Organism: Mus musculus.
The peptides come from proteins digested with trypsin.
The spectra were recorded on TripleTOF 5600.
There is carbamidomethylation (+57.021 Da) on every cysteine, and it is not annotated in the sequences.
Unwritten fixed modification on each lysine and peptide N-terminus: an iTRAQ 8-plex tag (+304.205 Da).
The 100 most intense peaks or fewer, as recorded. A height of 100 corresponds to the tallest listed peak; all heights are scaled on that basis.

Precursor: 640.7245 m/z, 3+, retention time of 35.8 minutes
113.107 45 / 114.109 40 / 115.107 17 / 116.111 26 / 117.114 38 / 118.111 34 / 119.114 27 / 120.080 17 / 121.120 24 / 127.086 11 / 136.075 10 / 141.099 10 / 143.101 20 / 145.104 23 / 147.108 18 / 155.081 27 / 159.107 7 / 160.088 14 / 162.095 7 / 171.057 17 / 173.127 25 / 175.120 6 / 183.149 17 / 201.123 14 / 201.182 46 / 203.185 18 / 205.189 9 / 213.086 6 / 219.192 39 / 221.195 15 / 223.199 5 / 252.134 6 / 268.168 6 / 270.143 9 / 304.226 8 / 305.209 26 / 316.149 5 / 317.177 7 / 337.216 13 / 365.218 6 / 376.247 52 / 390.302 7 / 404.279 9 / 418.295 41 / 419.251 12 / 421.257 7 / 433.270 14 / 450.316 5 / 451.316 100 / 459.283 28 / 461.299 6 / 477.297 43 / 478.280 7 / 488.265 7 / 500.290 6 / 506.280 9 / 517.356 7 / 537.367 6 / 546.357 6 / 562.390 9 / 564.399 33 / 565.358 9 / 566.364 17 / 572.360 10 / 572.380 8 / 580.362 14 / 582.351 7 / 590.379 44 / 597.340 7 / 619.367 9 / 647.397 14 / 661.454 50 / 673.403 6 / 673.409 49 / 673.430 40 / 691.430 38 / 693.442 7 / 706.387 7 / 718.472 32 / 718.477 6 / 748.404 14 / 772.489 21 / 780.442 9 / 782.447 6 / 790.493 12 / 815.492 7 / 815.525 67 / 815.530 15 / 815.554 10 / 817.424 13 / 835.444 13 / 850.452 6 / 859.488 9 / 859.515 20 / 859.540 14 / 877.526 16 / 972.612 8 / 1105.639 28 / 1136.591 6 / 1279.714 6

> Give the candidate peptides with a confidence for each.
{"ATLTVSLDPGPLK": 0.99}

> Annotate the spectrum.
113.107 -> reporter; 114.109 -> reporter; 115.107 -> reporter; 116.111 -> reporter; 117.114 -> reporter; 118.111 -> reporter; 119.114 -> reporter; 121.120 -> reporter; 252.134 -> internal PGP; 316.149 -> internal SLD; 365.218 -> internal PGPL; 376.247 -> b1; 451.316 -> y1; 459.283 -> b2-H2O; 477.297 -> b2; 562.390 -> a3; 564.399 -> y2; 572.380 -> b3-H2O; 590.379 -> b3; 661.454 -> y3; 673.409 -> b4-H2O; 691.430 -> b4; 718.477 -> y4; 772.489 -> b5-H2O; 790.493 -> b5; 815.530 -> y5; 859.515 -> b6-H2O; 877.526 -> b6; 972.612 -> b7-H2O; 1105.639 -> b8

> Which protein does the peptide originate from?
mRNA turnover protein 4 homolog (Mrto4, Q9D0I8), residues 131 to 143; number of other genes with the same peptide: 1.

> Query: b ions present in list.
b1, b2, b3, b4, b5, b6 and b8.

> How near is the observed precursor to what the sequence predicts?
The calculated m/z comes out at 640.7257, for an error of -1.9 ppm.